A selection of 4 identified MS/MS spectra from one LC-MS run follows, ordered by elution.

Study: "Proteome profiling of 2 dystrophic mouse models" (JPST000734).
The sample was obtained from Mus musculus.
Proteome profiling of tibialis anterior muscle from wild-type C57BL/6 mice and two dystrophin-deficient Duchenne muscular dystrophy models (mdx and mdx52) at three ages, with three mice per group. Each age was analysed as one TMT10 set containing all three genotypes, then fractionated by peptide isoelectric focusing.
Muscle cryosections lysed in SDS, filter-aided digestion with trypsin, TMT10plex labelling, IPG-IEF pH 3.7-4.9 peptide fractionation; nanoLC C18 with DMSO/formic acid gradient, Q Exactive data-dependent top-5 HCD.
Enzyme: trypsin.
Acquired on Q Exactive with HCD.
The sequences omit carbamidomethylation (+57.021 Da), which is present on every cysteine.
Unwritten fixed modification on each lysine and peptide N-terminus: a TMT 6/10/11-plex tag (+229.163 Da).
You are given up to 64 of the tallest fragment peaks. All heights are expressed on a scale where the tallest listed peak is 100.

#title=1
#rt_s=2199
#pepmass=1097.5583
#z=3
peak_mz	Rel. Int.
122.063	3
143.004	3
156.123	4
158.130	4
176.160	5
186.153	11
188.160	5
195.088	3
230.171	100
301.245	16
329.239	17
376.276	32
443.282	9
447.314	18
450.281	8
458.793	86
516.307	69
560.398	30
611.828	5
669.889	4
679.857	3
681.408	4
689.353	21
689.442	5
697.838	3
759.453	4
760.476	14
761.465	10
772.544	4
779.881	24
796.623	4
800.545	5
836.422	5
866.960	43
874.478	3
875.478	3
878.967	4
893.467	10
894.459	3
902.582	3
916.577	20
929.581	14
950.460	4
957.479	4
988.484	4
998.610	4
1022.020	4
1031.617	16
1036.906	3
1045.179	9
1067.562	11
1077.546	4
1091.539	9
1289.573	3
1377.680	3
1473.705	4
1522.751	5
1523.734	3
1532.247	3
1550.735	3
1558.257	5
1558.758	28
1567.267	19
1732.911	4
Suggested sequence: VNKECCHGDLLECADDRAELAK [99%]
Formula: C128[13C]12H231N36[15N]3O45S3; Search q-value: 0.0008; Species: Mus musculus; Neutral mass: 3289.653 Da; Order taken from the database: C5-D9, L11-E12, C13-D15
Ion assignments: 195.088 -> internal HG | 230.171 -> whole tag | 301.245 -> a1 | 329.239 -> b1 | 376.276 -> y1 | 443.282 -> b2 | 447.314 -> y2 | 450.281 -> y6-NH3++ | 458.793 -> y6++ | 516.307 -> y7++ | 560.398 -> y3 | 689.353 -> y10++ | 689.442 -> y4 | 760.476 -> y5 | 772.544 -> a3 | 779.881 -> b9++ | 800.545 -> b3 | 836.422 -> b10++ | 866.960 -> y13++ | 916.577 -> y6 | 929.581 -> b4 | 957.479 -> b12++ | 1031.617 -> y7 | 1558.758 -> b9 | 1732.911 -> y13

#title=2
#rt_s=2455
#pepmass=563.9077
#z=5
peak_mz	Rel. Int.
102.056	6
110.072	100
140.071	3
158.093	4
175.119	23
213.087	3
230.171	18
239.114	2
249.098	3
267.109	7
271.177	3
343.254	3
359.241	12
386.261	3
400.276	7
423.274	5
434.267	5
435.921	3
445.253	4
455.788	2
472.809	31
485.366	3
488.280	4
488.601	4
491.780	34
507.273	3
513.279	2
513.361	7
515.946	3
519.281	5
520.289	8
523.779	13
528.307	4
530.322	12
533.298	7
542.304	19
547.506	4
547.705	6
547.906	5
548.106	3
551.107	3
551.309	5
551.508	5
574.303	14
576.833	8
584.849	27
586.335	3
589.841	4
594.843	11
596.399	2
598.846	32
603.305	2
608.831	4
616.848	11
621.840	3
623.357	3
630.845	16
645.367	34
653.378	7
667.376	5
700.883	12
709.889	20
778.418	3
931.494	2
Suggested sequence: LGLM(+15.99)RDDTLHETEDVKEAIR [99%]
Formula: C114[13C]8H205N31[15N]2O40S; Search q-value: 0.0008; Species: Mus musculus; Neutral mass: 2814.502 Da; Order taken from the database: M4-D7, A18-I19
Ion assignments: 102.056 -> immonium E | 110.072 -> immonium H | 158.093 -> y1-NH3 | 175.119 -> y1 | 230.171 -> whole tag | 239.114 -> internal HE-CO | 249.098 -> internal HE-H2O | 267.109 -> internal HE | 271.177 -> y2-NH3 | 343.254 -> b1 | 359.241 -> y3 | 400.276 -> b2 | 423.274 -> y5++ | 472.809 -> y6++ | 485.366 -> a3 | 488.280 -> y4 | 513.361 -> b3 | 519.281 -> y11+++ | 523.779 -> b7++ | 530.322 -> y7++ | 551.107 -> parent-CH4SO^5 | 551.309 -> parent-CH4SO^5 M+1 | 551.508 -> parent-CH4SO^5 M+2 | 574.303 -> b8++ | 586.335 -> y8-NH3++ | 594.843 -> y8++ | 596.399 -> b4-CH4SO | 621.840 -> b9-H2O++ | 630.845 -> b9++ | 645.367 -> y9++ | 700.883 -> y10-H2O++ | 709.889 -> y10++ | 778.418 -> y11++

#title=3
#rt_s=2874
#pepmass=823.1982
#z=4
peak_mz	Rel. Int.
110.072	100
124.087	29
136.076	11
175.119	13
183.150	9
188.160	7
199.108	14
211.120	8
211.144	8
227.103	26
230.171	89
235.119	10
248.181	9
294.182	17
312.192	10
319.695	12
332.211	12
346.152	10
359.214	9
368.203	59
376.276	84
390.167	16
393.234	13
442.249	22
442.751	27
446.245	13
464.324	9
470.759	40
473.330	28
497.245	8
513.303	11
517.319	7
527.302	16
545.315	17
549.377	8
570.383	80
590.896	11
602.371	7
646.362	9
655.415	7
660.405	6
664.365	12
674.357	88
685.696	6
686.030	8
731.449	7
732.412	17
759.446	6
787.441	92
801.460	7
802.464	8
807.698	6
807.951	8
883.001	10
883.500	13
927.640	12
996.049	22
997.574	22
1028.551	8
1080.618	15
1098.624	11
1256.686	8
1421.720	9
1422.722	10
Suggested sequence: ESVELPLTHPEYYEEM(+15.99)GIKPPK [99%]
Formula: C142[13C]12H240N29[15N]3O44S; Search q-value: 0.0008; Species: Mus musculus; Neutral mass: 3288.764 Da; Order taken from the database: P6-L7, P10-M16, G17-I18
Ion assignments: 110.072 -> immonium H | 136.076 -> immonium Y | 183.150 -> internal LP-CO | 199.108 -> internal PE-CO | 211.144 -> internal LP | 227.103 -> internal PE | 230.171 -> whole tag | 235.119 -> internal HP | 294.182 -> internal PLT-H2O | 312.192 -> internal PLT | 359.214 -> b1 | 376.276 -> y1 | 390.167 -> internal PEY | 446.245 -> b2 | 464.324 -> y4++ | 473.330 -> y2 | 517.319 -> a3 | 527.302 -> b3-H2O | 545.315 -> b3 | 549.377 -> y6++ | 570.383 -> y3 | 646.362 -> a4 | 674.357 -> b4 | 685.696 -> y13+++ | 686.030 -> y13+++ M+1 | 759.446 -> a5 | 787.441 -> b5 | 927.640 -> y4 | 997.574 -> b7 | 1080.618 -> b8-H2O | 1098.624 -> b8

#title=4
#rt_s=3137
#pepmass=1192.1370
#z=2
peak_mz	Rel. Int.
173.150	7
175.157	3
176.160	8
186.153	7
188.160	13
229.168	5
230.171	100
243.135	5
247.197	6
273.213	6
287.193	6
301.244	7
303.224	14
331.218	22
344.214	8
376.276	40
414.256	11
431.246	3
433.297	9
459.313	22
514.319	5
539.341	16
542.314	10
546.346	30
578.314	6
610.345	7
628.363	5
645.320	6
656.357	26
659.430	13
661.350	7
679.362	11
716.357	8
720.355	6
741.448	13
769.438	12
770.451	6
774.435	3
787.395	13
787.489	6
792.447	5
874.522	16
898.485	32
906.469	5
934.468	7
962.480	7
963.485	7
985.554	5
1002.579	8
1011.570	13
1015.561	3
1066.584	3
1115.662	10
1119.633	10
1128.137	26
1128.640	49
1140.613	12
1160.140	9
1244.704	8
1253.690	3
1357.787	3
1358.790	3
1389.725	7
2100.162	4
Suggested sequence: TM(+15.99)QNLEIELQSQLSM(+15.99)K [90%]
Formula: C95[13C]8H177N23[15N]2O34S2; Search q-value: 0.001; Neutral mass: 2382.259 Da; Order taken from the database: M2-N4, L5-E6, I7-L9, Q10-L13, S14-M15
Ion assignments: 230.171 -> whole tag | 303.224 -> a1 | 331.218 -> b1 | 376.276 -> y1 | 414.256 -> b2-CH4SO | 459.313 -> y2-CH4SO | 542.314 -> b3-CH4SO | 546.346 -> y3-CH4SO | 578.314 -> a3 | 610.345 -> y3 | 656.357 -> b4-CH4SO | 659.430 -> y4-CH4SO | 720.355 -> b4 | 769.438 -> b5-CH4SO | 787.489 -> y5-CH4SO | 874.522 -> y6-CH4SO | 898.485 -> b6-CH4SO | 962.480 -> b6 | 963.485 -> b6 M+1 | 1002.579 -> y7-CH4SO | 1011.570 -> b7-CH4SO | 1066.584 -> y7 | 1115.662 -> y8-CH4SO | 1140.613 -> b8-CH4SO | 1160.140 -> parent-CH4SO++ | 1244.704 -> y9-CH4SO | 1253.690 -> b9-CH4SO | 1357.787 -> y10-CH4SO | 1358.790 -> y10-CH4SO M+1